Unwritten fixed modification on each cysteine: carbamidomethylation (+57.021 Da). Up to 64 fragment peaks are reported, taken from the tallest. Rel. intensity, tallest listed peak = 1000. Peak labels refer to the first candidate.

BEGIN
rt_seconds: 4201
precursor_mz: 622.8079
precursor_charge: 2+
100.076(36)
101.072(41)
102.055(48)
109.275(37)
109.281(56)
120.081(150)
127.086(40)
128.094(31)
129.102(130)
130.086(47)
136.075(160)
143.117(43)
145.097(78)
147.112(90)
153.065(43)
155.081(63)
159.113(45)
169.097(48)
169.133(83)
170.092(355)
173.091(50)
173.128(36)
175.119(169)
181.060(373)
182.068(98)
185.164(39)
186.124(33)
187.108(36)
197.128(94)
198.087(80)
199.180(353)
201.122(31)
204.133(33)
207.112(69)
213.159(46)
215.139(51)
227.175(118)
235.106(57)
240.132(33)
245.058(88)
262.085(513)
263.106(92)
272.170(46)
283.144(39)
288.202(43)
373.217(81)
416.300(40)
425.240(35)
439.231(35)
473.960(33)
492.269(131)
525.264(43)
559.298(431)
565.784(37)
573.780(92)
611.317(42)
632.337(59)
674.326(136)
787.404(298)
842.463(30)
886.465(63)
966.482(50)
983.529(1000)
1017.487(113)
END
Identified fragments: 175.119: y1 +R, 373.217: y3 +PT, 559.298: y4 +W, 674.326: y5 +D, 787.404: y6 +I, 886.465: y7 +V, 983.529: y8 +P, 492.269: y8++, 565.784: y9++ +M(+15.99), 262.085: b2 +NM(+15.99), 198.087: b2-CH4SO, 245.058: b2-NH3, 169.133: internal PV-CO, 185.164: internal VI-CO, 197.128: internal PV, 213.159: internal VI, 425.240: internal PVID, 611.317: internal PVIDW
Best match: NM(+15.99)PVIDWPTR
Confidence: 0.99
Mods: oxidation on M2
Molecular formula: C55H85N15O16S
Calculated monoisotopic mass: 1243.6019 Da
Bonds covered: 8 of 9
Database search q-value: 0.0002
Protein: non-specific serine/threonine protein kinase (AXG93_4170s1090, A0A176VL24)
Position in protein: 289-298
Observed mass: 1243.601 Da
Residues whose order the peaks leave open: P8-T9

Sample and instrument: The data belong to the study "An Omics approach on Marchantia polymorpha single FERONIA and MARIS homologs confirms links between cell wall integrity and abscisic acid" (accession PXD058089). Derived from Marchantia polymorpha. Experimental condition: run type: fraction series; material: thallus with rhizoids; pooled conditions: Tak-1, Tak-2, Mpfer-1, Mpmri-1; extract: strong cation exchange fractionation; fraction: SCX fraction 7. The peptides come from proteins digested with trypsin. MS/MS on Q Exactive Plus, fragmentation by HCD.